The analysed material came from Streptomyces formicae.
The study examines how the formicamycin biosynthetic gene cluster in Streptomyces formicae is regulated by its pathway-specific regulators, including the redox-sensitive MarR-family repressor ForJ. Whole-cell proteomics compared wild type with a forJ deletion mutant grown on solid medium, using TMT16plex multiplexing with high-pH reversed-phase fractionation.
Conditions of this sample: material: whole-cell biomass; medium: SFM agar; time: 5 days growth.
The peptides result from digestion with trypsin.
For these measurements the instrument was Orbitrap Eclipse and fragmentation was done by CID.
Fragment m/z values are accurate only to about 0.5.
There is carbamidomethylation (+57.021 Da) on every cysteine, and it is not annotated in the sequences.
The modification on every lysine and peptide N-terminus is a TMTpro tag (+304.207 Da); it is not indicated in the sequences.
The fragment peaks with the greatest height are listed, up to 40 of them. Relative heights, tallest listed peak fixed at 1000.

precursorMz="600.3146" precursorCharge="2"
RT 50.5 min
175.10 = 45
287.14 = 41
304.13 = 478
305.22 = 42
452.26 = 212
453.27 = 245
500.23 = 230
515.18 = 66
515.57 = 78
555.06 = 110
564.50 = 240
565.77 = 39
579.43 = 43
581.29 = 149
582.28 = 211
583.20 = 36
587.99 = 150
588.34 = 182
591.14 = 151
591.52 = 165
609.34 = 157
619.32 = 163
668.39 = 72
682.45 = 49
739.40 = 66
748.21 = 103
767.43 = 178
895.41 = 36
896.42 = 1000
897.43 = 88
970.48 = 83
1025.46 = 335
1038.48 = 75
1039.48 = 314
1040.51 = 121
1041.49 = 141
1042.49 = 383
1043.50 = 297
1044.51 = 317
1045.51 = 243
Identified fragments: {"y_1": 175.10, "y_2-NH3": 287.14, "y_2": 304.13, "b_1": 452.26, "y_4-NH3": 515.18, "b_2": 581.29, "prec-H2O^2+": 591.52, "y_5": 619.32, "b_3": 668.39, "a_4": 739.40, "y_6": 748.21, "b_4": 767.43, "b_5": 896.42, "b_5 iso1": 897.43, "b_6": 1025.46}
Call: FESVEER (99%)
PTMs: only the fixed ones | Calculated monoisotopic mass: 1198.6155 Da | From protein: Uncharacterized protein (KY5_4842, A0A291QDI0) | Protein's organism: Streptomyces formicae | Residues the ladder does not order: none